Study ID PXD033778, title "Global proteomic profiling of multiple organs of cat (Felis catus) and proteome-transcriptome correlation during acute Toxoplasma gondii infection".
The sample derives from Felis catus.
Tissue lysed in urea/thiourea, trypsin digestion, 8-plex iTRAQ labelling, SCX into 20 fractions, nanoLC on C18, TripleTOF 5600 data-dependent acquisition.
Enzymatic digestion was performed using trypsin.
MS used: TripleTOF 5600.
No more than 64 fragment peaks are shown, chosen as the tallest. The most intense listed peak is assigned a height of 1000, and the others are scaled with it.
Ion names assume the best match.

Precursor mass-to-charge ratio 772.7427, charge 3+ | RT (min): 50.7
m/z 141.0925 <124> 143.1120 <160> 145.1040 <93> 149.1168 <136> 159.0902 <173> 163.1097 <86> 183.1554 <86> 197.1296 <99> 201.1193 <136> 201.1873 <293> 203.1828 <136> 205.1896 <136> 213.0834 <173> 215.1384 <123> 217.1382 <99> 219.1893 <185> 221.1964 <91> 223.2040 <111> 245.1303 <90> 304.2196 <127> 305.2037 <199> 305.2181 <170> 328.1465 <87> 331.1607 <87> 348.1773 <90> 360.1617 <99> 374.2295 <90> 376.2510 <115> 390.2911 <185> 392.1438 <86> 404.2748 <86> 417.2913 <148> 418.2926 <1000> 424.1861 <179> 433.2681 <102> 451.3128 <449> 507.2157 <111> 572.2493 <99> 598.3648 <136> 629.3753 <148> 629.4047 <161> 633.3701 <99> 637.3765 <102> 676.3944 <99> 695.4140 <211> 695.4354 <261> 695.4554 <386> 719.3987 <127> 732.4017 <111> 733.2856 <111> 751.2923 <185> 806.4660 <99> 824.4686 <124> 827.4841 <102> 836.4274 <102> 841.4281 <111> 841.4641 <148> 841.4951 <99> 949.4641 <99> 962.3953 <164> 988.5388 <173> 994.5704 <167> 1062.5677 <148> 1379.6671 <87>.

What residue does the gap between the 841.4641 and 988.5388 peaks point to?
They sit 147.0747 apart, and that matches phenylalanine (F) (residue mass 147.0684).

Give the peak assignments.
451.3128 is y_1 +K(itraq8) | 695.4354 is y_3 +PF | 824.4686 is y_4 +E | 418.2926 is b_1 +(itraq8)-I | 629.3753 is b_3 +PN | 841.4641 is b_5 +PD | 988.5388 is b_6 +F | 1379.6671 is b_9 +FED | 806.4660 is y_4-18 | 390.2911 is a_1 | 392.1438 is FED internal | 424.1861 is FFE internal | 507.2157 is PDFF internal

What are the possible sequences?
(itraq8)-IPNPDFFEDLEPFK(itraq8)
Confidence: 0.99

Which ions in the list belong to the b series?
b1, b3, b5, b6 and b9.

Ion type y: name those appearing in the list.
y1, y3 and y4.

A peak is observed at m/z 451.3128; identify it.
m/z 451.3128 is y_1: the last residue (K), charge 1+.

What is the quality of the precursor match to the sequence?
Using the theoretical m/z of 772.7506, one obtains an error of -10.2 ppm.